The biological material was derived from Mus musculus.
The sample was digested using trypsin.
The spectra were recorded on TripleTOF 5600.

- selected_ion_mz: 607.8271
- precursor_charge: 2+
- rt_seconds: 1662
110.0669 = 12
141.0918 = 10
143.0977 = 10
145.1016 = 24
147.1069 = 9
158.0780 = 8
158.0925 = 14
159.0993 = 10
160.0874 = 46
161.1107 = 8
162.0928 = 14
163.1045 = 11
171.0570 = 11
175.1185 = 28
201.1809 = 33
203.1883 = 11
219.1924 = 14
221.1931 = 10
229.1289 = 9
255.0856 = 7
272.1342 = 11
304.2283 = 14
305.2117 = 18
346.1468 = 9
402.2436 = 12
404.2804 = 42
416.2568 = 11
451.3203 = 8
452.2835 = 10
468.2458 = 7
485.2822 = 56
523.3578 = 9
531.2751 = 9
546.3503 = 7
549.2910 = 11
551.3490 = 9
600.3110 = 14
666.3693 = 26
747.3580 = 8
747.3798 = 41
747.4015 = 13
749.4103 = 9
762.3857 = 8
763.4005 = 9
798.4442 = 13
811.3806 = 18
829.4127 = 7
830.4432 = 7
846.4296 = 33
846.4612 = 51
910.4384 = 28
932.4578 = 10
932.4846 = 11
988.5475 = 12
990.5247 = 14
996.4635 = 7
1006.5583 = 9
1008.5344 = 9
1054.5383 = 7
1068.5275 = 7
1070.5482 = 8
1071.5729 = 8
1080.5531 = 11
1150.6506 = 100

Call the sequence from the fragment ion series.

The precursor at m/z 607.8271, charge 2+, has a neutral mass of 1213.640 Da.

Start at 19.018 (water plus a proton) and follow the y series from the C-terminus:
y1 175.1185: +156.1007 = R
y3 402.2436: +227.1251 = a gap that could be A + R, or L/I + N, or Q + V
y4 549.2910: +147.0474 = M(+15.99)
y6 811.3806: +262.0896 = a gap that could be D + F, or M + M
The last y ion falls 403.27 short of MH+, which corresponds to V with the terminal +304.21

b series, N-terminal residue first, counted from a proton (1.007):
b1 404.2804: +403.2731 = V with the terminal +304.21
b2 551.3490: +147.0686 = F
b3 666.3693: +115.0203 = D

Putting the steps together: [iTRAQ8plex]-VFDM[Oxidation](227.1251 Da)R. This is not a full sequence.

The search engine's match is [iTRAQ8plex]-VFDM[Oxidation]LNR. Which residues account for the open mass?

LN weighs 227.127, for the gap of 227.1251.
Total: 1213.643 Da calculated, 1213.640 Da from the precursor.

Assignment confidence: 99%
Fragment annotation:
- y1-NH3, 158.0925
- y1, 175.1185
- y2-NH3, 272.1342
- tag ion, 305.2117
- y3, 402.2436
- b1, 404.2804
- y4-CH4SO, 485.2822
- a2, 523.3578
- y4, 549.2910
- b2, 551.3490
- y5-CH4SO, 600.3110
- b3, 666.3693
- y6-CH4SO, 747.3798
- b4-CH4SO, 749.4103
- y6, 811.3806